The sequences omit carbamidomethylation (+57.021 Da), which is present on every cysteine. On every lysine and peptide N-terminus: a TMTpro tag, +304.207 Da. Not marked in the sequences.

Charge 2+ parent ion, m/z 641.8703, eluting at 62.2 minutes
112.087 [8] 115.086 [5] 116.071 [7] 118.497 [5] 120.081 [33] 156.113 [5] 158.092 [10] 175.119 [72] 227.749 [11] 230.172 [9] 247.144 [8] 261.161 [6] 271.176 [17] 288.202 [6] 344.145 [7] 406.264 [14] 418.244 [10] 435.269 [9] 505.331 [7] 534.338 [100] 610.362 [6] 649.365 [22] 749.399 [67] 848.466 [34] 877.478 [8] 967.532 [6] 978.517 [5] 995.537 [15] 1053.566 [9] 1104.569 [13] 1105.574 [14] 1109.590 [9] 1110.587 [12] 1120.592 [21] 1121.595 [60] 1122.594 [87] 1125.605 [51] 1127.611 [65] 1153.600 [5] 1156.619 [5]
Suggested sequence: TVEDVFLR
Conf.: 99%
Modified residues: only the fixed ones; Molecular formula: C52[13C]7H96N12[15N]2O17; Monoisotopic mass: 1281.7253 Da; Backbone bonds with an ion: 7 of 7; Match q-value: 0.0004; Precursor neutral mass: 1281.726 Da
Peaks accounted for:
112.09  imm R-NH3
120.08  imm F
158.09  y1-NH3+
175.12  y1+
247.14  internal-VF
261.16  internal-FL
271.18  y2-NH3+
288.20  y2+
344.15  internal-VED
406.26  b1+
418.24  y3-NH3+
435.27  y3+
505.33  b2+
534.34  y4+
649.37  y5+
749.40  b4+
848.47  b5+
877.48  y7+
995.54  b6+

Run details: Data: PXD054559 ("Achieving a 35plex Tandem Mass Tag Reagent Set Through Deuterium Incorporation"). In terms of species, the sample is from Homo sapiens. Conditions of this sample: material: cells. Enzymatic digestion was performed using trypsin. MS2 fragmentation method: HCD.